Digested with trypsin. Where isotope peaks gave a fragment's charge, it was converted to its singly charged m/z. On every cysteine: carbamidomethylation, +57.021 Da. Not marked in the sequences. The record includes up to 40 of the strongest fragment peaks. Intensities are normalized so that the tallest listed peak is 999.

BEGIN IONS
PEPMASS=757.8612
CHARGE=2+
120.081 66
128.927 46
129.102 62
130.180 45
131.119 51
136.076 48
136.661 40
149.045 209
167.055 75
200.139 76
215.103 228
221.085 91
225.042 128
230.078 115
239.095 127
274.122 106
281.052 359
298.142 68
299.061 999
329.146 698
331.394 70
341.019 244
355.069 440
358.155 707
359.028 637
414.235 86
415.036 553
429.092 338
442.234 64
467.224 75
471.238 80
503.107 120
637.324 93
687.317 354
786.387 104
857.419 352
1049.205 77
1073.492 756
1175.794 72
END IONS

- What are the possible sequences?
  1. VDNLSEAVSEIHAM [0.99]

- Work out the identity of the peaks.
    215.103 b2
  329.146 b3
  358.155 y3
  414.235 a4
  442.234 b4
  467.224 int. SEIH
  471.238 y4
  687.317 y6
  786.387 y7
  857.419 y8
  1073.492 y10

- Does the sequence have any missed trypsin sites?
  No site was missed.

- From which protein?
  Acyl-coenzyme A oxidase (LOC118266912, A0A9R0D114, Spodoptera frugiperda), residues 391 to 404; it is shared, with other genes numbering 1.